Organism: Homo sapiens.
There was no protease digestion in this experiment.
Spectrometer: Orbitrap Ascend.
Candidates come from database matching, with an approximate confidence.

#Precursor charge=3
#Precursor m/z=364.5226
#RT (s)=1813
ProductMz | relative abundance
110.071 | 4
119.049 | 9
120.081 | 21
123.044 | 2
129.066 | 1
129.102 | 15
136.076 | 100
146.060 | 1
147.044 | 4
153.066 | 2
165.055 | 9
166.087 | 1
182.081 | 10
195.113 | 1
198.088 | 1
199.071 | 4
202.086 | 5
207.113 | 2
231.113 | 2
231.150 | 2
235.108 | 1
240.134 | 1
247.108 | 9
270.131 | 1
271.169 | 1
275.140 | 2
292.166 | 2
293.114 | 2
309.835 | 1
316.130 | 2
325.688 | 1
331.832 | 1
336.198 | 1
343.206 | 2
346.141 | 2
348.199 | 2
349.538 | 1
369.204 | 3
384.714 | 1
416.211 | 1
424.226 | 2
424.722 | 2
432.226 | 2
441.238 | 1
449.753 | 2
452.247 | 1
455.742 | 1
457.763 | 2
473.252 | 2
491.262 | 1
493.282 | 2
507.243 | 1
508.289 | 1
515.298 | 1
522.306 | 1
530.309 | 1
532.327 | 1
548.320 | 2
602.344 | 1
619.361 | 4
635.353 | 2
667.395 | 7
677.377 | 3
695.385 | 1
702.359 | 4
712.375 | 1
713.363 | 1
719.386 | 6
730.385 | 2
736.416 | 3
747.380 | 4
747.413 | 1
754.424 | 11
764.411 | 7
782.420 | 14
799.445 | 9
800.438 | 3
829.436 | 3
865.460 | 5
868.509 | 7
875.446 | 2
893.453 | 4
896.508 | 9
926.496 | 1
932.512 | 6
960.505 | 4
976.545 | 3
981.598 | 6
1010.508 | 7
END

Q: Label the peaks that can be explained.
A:
182.081 y1 +Y
292.166 b2 +YK
548.320 b4 +KQ
695.385 b5 +F
348.199 b5++
782.420 b6 +S
455.742 b7++ +Q
293.114 y2-NH3
275.140 b2-NH3
530.309 b4-H2O
677.377 b5-H2O
764.411 b6-H2O
893.453 b7-NH3
667.395 a5
754.424 a6
207.113 int FS-CO
235.108 int FS
491.262 int KQFS
532.327 int KKQF
120.081 imm F
136.076 imm Y

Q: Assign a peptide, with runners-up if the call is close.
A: YKKQFSQY [98%]

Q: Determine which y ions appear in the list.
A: y1.